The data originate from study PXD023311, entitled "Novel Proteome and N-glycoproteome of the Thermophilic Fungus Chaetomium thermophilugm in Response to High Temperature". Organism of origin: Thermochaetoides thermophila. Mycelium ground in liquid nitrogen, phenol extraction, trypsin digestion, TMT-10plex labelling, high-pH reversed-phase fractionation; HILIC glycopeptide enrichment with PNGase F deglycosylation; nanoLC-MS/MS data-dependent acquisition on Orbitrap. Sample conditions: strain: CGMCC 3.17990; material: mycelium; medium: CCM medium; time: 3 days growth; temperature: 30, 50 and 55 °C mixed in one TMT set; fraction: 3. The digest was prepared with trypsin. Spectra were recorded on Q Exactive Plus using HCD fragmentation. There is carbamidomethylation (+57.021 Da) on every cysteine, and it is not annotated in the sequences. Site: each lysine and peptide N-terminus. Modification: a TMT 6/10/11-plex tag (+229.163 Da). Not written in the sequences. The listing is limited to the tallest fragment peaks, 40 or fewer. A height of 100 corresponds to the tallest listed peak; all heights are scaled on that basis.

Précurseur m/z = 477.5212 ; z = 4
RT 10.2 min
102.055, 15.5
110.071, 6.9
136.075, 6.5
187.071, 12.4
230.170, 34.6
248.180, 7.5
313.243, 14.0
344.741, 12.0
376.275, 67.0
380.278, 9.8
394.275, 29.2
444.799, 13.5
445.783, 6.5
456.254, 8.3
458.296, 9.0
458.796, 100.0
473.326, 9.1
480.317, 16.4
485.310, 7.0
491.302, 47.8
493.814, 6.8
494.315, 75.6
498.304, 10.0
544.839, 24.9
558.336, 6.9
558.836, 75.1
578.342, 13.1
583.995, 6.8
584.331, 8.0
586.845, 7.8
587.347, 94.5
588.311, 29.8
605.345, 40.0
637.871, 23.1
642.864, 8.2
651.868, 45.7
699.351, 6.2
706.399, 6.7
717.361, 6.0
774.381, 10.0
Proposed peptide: TKVEAEGENDK
Certainty: 0.99
Chemical formula: C73[13C]12H142N17[15N]3O28
Monoisotopic mass: 1906.0616 Da
Backbone bonds with an ion: 9 of 10
Protein match: Heat shock protein hsp90-like protein (CTHT_0068330, G0SH15)
Neutral mass: 1906.056 Da
Peaks accounted for: 458.796 (b(4)^2+) | 587.347 (b(7)^2+) | 494.315 (b(5)^2+) | 558.836 (b(6)^2+) | 376.275 (y(1)) | 491.302 (y(2)) | 651.868 (b(8)^2+) | 605.345 (y(3)) | 230.170 (cleaved tag) | 394.275 (b(3)^2+) | 102.055 (Imm-E) | 578.342 (b(7)-H2O^2+) | 187.071 (EG internal) | 344.741 (b(2)^2+) | 774.381 (y(5)-NH3) | 642.864 (b(8)-H2O^2+) | 485.310 (b(5)-H2O^2+) | 717.361 (y(4)-NH3)